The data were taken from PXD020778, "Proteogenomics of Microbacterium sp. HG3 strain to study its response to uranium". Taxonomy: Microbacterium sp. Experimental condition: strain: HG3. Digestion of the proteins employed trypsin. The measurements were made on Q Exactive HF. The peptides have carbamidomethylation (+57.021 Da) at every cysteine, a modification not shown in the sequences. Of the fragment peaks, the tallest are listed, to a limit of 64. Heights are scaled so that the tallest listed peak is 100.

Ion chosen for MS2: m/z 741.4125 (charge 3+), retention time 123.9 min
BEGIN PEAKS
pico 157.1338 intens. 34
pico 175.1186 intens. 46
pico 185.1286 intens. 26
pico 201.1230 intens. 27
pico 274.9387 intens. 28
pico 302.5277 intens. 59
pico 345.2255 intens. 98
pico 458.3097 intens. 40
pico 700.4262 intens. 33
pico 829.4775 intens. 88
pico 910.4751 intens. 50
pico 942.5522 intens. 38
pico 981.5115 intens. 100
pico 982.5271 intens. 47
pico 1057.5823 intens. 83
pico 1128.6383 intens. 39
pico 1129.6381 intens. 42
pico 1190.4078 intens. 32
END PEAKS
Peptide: RPEGAQSLAALADIEELLGLR, probability 0.99
Elemental formula: C96H164N28O32 | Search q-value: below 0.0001 | Observed mass: 2221.216 Da | Order not fixed by the main ion series: R1-A9, E16-L17, G19-L20
Fragment assignments:
  175.1186 y1
  345.2255 y3
  458.3097 y4
  700.4262 y6
  829.4775 y7
  942.5522 y8
  1057.5823 y9
  1128.6383 y10
  910.4751 b9
  981.5115 b10
  157.1338 int LA-CO
  185.1286 int LA
  201.1230 int SL
  1129.6381 y10 isotope